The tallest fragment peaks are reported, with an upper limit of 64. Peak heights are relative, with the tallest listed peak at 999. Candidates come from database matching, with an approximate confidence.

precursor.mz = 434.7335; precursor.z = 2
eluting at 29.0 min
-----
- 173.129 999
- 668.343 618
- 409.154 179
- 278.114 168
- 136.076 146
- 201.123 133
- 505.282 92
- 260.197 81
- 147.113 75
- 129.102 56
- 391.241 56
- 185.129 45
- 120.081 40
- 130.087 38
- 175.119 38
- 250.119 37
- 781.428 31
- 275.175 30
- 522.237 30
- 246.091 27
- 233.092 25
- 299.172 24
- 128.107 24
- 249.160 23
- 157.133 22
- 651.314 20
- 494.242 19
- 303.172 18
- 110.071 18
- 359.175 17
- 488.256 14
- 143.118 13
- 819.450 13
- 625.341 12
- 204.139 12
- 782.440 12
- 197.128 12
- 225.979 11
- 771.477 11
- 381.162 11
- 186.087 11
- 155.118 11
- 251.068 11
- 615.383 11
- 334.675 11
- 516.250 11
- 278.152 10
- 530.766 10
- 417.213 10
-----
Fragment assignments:
129.102,y1-H2O+
130.087,y1-NH3+
136.076,imm(Y)
147.113,y1+
173.129,a2+
201.123,b2+
246.091,NM internal
250.119,YN-CO internal
260.197,y2+
278.114,YN internal
334.675,y5++
359.175,NMI internal
391.241,y3+
409.154,YNM internal
488.256,y4-NH3+
505.282,y4+
522.237,LYNM internal
651.314,y5-NH3+
668.343,y5+
781.428,y6+
Plausible peptides: {"SLYNMIK": "99%"}
Elemental formula: C39H65N9O11S; Share of listed intensity explained: 85%; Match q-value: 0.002; Order taken from the database: none

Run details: This one is from Scophthalmus maximus. Experimental condition: material: liver lipid droplets; time: 48 hours post-injection; treatment: PBS injection (control). Digested with trypsin. For these measurements the instrument was Q Exactive HF and fragmentation was done by HCD.